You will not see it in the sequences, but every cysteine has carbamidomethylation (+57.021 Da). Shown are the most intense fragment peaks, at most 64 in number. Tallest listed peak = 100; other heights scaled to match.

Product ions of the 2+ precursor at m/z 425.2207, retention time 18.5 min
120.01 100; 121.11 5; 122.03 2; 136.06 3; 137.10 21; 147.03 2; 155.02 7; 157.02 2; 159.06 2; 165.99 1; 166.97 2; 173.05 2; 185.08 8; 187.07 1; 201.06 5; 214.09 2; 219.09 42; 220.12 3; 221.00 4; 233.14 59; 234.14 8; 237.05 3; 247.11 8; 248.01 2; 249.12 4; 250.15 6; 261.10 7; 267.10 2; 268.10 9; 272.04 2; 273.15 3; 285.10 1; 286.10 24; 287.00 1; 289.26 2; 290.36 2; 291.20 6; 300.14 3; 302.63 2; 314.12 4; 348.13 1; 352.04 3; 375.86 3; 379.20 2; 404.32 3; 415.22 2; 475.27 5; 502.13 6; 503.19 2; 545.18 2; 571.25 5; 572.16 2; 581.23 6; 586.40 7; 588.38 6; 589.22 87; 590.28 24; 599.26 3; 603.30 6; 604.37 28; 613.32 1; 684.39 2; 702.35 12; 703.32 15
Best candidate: FISSETR(+10.01), probability 99%
Elemental formula: C30[13C]6H58N6[15N]4O13
Calculated monoisotopic mass: 848.4268 Da
Precursor error: +0.1 ppm
Explained intensity: 40%
Taxon: Saccharomyces cerevisiae
Measured neutral mass: 848.427 Da
Order not fixed by the main ion series: none
Assigned peaks:
y1 185.08
a2 233.14
b2 261.10
y2-H2O 268.10
y2 286.10
y3 415.22
y4 502.13
y4 13C 503.19
y5-H2O 571.25
y5 589.22
y5 13C 590.28
y6 702.35

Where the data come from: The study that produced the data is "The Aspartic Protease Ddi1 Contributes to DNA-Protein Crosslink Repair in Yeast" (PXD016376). The sample comes from Saccharomyces cerevisiae. Sample conditions: material: chromatin fraction. Digest: trypsin. Instrument used: Orbitrap Fusion. Fragmentation used: HCD. Fragment masses are of low resolution, good to about 0.5 m/z.